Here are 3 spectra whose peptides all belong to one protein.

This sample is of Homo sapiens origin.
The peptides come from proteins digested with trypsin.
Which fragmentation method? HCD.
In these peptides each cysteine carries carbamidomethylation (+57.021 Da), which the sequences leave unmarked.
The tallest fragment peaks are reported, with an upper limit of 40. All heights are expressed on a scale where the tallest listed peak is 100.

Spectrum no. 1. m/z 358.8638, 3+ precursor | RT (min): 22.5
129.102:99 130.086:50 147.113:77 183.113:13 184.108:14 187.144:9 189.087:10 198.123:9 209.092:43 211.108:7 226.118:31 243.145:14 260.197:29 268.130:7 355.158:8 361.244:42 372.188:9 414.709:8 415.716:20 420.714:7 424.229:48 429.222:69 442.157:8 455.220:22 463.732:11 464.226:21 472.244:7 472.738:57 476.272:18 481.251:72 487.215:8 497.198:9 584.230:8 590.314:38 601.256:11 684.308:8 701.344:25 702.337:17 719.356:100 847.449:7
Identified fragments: 129.102 = y(1)-H2O+, 130.086 = y(1)-NH3+, 147.113 = y(1)+, 211.108 = b(2)-NH3+, 243.145 = NK internal, 260.197 = y(2)+, 361.244 = y(3)+, 372.188 = NKE internal, 415.716 = y(7)-NH3++, 424.229 = y(7)++, 472.244 = y(8)-H2O++, 472.738 = y(8)-NH3++, 476.272 = y(4)+, 481.251 = y(8)++, 487.215 = KEND internal, 590.314 = y(5)+, 701.344 = y(6)-H2O+, 702.337 = y(6)-NH3+, 719.356 = y(6)+, 847.449 = y(7)+
Peptide call: LNKENDTLK
Est. probability: 99%

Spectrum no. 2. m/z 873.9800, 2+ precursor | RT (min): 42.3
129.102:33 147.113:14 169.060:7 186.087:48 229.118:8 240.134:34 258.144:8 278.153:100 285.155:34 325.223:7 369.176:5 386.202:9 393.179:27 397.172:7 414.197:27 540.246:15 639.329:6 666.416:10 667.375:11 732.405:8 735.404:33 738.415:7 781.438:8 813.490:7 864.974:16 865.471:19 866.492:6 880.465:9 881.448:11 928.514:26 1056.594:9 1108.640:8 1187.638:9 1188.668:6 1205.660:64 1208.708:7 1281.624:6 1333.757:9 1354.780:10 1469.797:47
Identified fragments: 129.102 = y(1)-H2O+, 147.113 = y(1)+, 169.060 = b(2)-NH3+, 186.087 = b(2)+, 229.118 = VE internal, 240.134 = EK-H2O internal, 258.144 = EK internal, 278.153 = y(2)+, 285.155 = b(3)+, 325.223 = KPV internal, 386.202 = a(4)+, 393.179 = y(3)+, 397.172 = b(4)-NH3+, 414.197 = b(4)+, 540.246 = y(4)+, 666.416 = PVKLEV internal, 667.375 = y(11)++, 735.404 = b(13)++, 738.415 = b(7)+, 781.438 = y(13)++, 864.974 = parent-H2O++, 865.471 = parent-NH3++, 881.448 = y(7)+, 1108.640 = b(10)+, 1187.638 = y(10)-H2O+, 1205.660 = y(10)+, 1333.757 = y(11)+, 1354.780 = b(12)+, 1469.797 = b(13)+
Peptide call: ANVEKPVKLEVFN[Deamidated]MK
Est. probability: 90%

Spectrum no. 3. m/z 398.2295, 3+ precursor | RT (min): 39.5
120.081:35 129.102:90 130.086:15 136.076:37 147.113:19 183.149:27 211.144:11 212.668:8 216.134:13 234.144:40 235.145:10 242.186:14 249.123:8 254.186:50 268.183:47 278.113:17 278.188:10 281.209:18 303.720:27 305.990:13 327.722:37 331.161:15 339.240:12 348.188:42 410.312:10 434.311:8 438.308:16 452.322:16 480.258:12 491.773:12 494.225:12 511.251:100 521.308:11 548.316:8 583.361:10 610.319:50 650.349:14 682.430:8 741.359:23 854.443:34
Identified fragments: 129.102 = y(1)-H2O+, 130.086 = y(1)-NH3+, 136.076 = Imm-Y, 147.113 = y(1)+, 183.149 = a(2)+, 211.144 = b(2)+, 216.134 = y(2)-H2O+, 234.144 = y(2)+, 242.186 = LK internal, 278.113 = YN internal, 331.161 = y(3)-NH3+, 339.240 = b(3)+, 348.188 = y(3)+, 434.311 = b(4)-H2O+, 452.322 = b(4)+, 491.773 = y(8)++, 494.225 = y(4)-NH3+, 511.251 = y(4)+, 548.316 = y(9)++, 583.361 = b(5)+, 610.319 = y(5)+, 682.430 = b(6)+, 741.359 = y(6)+, 854.443 = y(7)+
Peptide call: PLKLMVYNSK
Est. probability: 99%

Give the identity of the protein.
Golgi reassembly-stacking protein 1 (GORASP1, Q9BQQ3).

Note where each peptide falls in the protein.
LNKENDTLK (48-56), ANVEKPVKLEVFNMK (61-75), PLKLMVYNSK (160-169).

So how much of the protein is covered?
34/440 residues (8%).